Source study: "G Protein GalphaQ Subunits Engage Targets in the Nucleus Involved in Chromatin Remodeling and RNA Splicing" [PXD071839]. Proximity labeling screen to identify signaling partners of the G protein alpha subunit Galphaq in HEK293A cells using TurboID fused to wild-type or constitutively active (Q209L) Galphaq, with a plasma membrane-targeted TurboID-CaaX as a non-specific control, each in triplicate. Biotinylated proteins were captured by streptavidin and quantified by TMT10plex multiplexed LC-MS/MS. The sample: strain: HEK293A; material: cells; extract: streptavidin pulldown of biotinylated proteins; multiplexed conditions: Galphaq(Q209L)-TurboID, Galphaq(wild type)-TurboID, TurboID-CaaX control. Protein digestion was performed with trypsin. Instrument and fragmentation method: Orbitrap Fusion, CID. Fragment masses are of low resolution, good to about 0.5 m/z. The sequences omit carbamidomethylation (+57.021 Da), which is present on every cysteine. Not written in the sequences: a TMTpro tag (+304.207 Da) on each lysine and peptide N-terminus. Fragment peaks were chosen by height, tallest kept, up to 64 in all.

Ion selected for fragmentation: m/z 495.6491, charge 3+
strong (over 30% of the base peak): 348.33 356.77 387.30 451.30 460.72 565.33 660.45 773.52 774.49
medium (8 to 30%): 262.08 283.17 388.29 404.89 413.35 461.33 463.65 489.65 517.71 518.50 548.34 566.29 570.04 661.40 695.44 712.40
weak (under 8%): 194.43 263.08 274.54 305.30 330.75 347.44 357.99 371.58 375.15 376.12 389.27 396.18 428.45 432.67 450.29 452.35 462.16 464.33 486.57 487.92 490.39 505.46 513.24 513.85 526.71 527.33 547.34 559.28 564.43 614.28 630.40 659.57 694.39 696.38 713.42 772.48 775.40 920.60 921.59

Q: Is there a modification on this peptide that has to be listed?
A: No.

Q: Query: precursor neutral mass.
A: The value is 1483.925 Da, the product of (m/z − 1.00728) and 3.

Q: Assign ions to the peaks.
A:
mz,ion
451.30,y1 +K
565.33,y2 +N
283.17,y2 2+
712.40,y3 +F
356.77,y3 2+
413.35,y4 2+ +I
660.45,b3 +ELL
773.52,b4 +I
387.30,b4 2+
920.60,b5 +F
460.72,b5 2+
517.71,b6 2+ +N
548.34,y2-NH3
694.39,y3-H2O
695.44,y3-NH3
404.89,y4-NH3 2+
489.65,precursor-H2O 3+
452.35,y1 iso1
566.29,y2 iso1
661.40,b3 iso1
696.38,y3-NH3 iso1
713.42,y3 iso1
774.49,b4 iso1

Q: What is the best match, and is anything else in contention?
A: ELLIFNK
Assignment confidence: secure, 99%

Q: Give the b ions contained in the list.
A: b3, b4, b5 and b6.

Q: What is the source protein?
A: Poly [ADP-ribose] polymerase 1 (PARP1, P09874), residues 263 to 269.

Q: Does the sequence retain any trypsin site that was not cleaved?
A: There are none.

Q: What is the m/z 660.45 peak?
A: For m/z 660.45, the assignment is b3: the first 3 residues (ELL), charge 1+.